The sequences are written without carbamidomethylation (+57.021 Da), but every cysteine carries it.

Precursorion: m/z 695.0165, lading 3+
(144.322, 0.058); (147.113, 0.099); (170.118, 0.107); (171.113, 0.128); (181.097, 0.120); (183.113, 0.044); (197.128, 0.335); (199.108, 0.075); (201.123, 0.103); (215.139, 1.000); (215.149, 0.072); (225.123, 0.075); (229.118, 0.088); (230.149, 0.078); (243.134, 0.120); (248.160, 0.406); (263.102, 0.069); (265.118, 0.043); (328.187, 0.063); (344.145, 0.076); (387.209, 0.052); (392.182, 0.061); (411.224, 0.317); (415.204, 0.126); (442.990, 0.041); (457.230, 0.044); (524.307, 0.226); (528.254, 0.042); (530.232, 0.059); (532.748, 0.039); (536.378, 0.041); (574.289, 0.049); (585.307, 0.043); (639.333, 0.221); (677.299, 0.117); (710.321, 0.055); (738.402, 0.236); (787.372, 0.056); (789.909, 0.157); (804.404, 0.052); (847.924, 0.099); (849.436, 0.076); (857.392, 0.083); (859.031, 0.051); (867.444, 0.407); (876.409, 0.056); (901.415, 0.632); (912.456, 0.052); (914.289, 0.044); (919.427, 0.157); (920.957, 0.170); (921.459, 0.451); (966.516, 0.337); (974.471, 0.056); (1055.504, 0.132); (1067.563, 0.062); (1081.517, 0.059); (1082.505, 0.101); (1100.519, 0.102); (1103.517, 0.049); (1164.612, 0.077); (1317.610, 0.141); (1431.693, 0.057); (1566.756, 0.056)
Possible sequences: {"EIFDSRGNPTVEVDLYTK": "99%"}
Modifications: none
Molecular formula: C92H143N23O32
Monoisotopic mass: 2082.0269 Da
Mass error: +0.3 ppm
Cleavages seen: 12 of 17
From protein: phosphopyruvate hydratase (ENO1, A0A671TM03)
Protein positions: 38-55
Protein's organism: Sparus aurata
Fragment annotation:
  147.11 y1
  248.16 y2
  411.22 y3
  524.31 y4
  639.33 y5
  738.40 y6
  867.44 y7
  966.52 y8
  1067.56 y9
  1164.61 y10
  789.91 y14^2
  920.96 y16^2
  243.13 b2
  919.43 b8
  230.15 y2-18
  849.44 y7-18
  225.12 b2-18
  787.37 b7-18
  901.42 b8-18
  215.14 a2
  171.11 int PT-28
  181.10 int PT-18
  183.11 int TV-18
  199.11 int PT
  201.12 int TV
  229.12 int VE
  263.10 int FD
  265.12 int YT
  328.19 int VEV
  344.15 int EVD
  392.18 int DLY
  415.20 int SRGN
  457.23 int EVDL

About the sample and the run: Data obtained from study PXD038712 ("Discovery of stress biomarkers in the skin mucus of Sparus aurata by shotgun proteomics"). Organism of origin: Sparus aurata. Digestion was done with trypsin. Instrument = Q Exactive.